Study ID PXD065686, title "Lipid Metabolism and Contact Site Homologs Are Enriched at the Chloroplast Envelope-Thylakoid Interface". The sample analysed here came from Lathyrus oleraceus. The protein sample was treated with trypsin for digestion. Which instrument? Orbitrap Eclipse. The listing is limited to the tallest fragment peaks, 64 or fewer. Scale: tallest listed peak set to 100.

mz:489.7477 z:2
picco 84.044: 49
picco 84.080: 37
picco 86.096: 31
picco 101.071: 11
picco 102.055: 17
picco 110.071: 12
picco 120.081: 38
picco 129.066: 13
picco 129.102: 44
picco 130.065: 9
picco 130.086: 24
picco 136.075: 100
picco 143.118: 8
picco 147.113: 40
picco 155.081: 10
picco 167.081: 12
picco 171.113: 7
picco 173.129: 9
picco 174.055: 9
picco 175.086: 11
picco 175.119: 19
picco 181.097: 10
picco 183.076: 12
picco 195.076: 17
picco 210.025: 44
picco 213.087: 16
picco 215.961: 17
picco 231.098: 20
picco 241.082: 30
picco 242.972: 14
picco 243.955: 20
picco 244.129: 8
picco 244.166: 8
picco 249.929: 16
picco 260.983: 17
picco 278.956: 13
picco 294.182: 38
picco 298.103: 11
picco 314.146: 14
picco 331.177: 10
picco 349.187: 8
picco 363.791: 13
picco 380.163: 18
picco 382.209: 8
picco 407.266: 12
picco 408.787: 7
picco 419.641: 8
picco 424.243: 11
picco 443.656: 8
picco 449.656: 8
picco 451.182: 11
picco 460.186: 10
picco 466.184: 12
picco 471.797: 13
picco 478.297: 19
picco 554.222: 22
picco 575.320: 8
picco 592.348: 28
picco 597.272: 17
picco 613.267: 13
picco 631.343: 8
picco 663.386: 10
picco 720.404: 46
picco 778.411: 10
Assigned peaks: 147.113 = y1 | 294.182 = y2 | 407.266 = y3 | 478.297 = y4 | 592.348 = y5 | 663.386 = y6 | 720.404 = y7 | 129.102 = y1-H2O | 130.086 = y1-NH3 | 575.320 = y5-NH3 | 241.082 = b2-H2O | 298.103 = b3-H2O | 554.222 = b6-H2O | 102.055 = a1 | 231.098 = a2 | 314.146 = internal GANA | 84.044 = immonium E-H2O | 84.080 = immonium K-NH3 | 86.096 = immonium L/I | 120.081 = immonium F
Candidate sequences:
#1 EEGANALFK [near certain]
Elemental formula: C43H67N11O15 | Theoretical neutral mass: 977.4818 Da | Error: -1.0 ppm | Intensity explained: 46% | Cleavages seen: 7 of 8 | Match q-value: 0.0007 | Protein match: S-adenosylmethionine carrier 1 (KIW84_065141, A0A9D5AC13) | Location: 298-306 | Protein's organism: Pisum sativum | Neutral mass: 977.481 Da